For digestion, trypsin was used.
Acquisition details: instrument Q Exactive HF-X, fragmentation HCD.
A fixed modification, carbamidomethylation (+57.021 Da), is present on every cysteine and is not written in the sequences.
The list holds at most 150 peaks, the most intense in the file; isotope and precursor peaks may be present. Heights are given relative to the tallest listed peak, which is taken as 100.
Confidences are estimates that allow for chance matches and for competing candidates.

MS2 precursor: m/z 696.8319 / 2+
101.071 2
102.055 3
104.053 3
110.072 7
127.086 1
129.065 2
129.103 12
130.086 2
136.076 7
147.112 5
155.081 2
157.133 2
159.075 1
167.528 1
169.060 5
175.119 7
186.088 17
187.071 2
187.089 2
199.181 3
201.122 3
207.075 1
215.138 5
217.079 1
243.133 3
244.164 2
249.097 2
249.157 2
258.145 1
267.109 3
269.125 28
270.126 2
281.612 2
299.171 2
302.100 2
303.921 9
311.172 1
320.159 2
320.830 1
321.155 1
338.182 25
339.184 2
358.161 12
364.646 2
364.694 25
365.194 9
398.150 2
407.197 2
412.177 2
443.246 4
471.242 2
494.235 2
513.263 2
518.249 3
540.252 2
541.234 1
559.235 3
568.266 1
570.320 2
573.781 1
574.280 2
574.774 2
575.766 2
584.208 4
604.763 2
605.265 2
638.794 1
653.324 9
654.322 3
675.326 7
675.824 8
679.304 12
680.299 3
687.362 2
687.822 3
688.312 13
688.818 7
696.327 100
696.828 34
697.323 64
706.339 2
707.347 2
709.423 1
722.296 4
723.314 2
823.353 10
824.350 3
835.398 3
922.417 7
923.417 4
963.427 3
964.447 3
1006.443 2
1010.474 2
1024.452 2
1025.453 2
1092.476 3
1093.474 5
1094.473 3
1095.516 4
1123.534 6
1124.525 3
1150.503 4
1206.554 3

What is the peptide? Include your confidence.
LEDIVTYHCSR, probability 99%

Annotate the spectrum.
696.828: prec++
688.312: prec-NH3++
358.161: b3
823.353: y6
688.818: prec-NH3++ isotope
922.417: y7
136.076: immonium Y
175.119: y1
110.072: immonium H
215.138: a2
722.296: y5
923.417: y7 isotope
443.246: a4
243.133: b2
518.249: y8++
687.822: prec-H2O++
824.350: y6 isotope
102.055: immonium E
559.235: y4
575.766: y9++
471.242: b4
412.177: y6++
570.320: b5
541.234: y4-H2O

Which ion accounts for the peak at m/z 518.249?
For m/z 518.249, the assignment is y8++: the last 8 residues (IVTYHCSR), charge 2+.

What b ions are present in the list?
b2, b3, b4 and b5.

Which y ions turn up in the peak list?
y1, y4, y5, y6, y7, y8 and y9.

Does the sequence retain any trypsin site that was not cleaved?
The peptide contains none.